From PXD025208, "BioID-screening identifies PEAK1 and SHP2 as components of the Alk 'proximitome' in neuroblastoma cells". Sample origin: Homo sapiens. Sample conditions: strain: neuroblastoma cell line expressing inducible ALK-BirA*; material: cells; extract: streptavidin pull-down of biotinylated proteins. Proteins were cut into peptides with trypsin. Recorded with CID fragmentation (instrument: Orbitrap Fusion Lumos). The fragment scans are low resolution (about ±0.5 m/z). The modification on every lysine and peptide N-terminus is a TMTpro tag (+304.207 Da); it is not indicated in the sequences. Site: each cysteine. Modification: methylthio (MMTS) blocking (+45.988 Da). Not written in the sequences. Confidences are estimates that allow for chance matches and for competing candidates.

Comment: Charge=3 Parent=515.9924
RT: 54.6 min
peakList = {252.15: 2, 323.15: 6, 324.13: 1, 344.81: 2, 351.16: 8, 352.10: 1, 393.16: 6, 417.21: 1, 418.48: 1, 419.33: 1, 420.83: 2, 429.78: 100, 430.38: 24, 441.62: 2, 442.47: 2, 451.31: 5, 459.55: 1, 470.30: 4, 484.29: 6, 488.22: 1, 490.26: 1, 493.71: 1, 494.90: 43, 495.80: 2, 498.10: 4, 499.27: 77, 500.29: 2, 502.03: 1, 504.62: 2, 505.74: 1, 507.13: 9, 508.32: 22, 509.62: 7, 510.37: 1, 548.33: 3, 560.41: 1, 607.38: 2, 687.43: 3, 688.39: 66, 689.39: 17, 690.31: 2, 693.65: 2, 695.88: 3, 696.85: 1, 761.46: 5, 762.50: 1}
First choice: ALAQPPGVGK
ID confidence: 99%
PTMs: only the fixed ones | Monoisotopic mass: 1544.9536 Da | Matched intensity: 50% | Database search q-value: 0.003 | Protein match: Protein piccolo (PCLO, Q9Y6V0) | Neutral mass: 1544.955 Da
Ion assignments: 393.16 b5^2+, 429.78 y6^2+, 451.31 y1, 470.30 b7^2+, 508.32 y2, 548.33 b9^2+, 688.39 b4, 689.39 b4 isotope, 761.46 y5, 762.50 y5 isotope